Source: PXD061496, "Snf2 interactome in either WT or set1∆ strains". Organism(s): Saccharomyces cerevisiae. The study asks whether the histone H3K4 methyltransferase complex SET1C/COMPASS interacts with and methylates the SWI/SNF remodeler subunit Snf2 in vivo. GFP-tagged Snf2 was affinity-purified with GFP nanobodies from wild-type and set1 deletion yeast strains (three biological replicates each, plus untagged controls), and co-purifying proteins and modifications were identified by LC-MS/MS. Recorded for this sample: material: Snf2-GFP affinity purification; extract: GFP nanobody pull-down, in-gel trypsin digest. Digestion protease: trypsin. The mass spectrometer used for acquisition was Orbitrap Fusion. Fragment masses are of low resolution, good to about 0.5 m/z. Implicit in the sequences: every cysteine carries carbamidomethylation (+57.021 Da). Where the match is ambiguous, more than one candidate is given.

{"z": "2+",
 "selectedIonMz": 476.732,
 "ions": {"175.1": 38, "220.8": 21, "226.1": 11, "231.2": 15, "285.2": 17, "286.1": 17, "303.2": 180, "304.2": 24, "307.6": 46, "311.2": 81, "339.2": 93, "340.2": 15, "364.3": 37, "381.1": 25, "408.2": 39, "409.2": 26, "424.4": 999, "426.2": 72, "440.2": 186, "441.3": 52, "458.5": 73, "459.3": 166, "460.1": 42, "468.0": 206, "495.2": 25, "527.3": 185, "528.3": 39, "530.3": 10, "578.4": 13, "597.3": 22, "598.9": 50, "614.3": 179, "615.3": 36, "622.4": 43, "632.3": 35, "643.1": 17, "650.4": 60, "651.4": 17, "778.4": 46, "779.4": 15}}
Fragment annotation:
175.1: y(1)
303.2: y(2)
440.2: y(3)
527.3: y(4)
614.3: y(5)
307.6: y(5)^2+
364.3: y(6)^2+
226.1: b(2)
339.2: b(3)
426.2: b(4)
650.4: b(6)
778.4: b(7)
285.2: y(2)-H2O
597.3: y(5)-NH3
408.2: b(4)-H2O
495.2: b(5)-H2O
632.3: b(6)-H2O
311.2: a(3)
622.4: a(6)
468.0: precursor-H2O^2+
441.3: y(3) isotope
528.3: y(4) isotope
615.3: y(5) isotope
651.4: b(6) isotope
779.4: b(7) isotope
Best hit: [Gln->pyro-Glu]-QNLSSHQR - fairly confident, 95%
Modifications: cyclisation to pyroglutamate on the N-terminus | Calculated monoisotopic mass: 951.4522 Da | Explained intensity: 54% | Bond coverage: 6 of 7 | Protein match: SWI/SNF global transcription activator complex subunit SWP82 (SWP82, P43554) | Residues: 218-225 | Measured neutral mass: 951.449 Da | Order not fixed by the main ion series: Q1-N2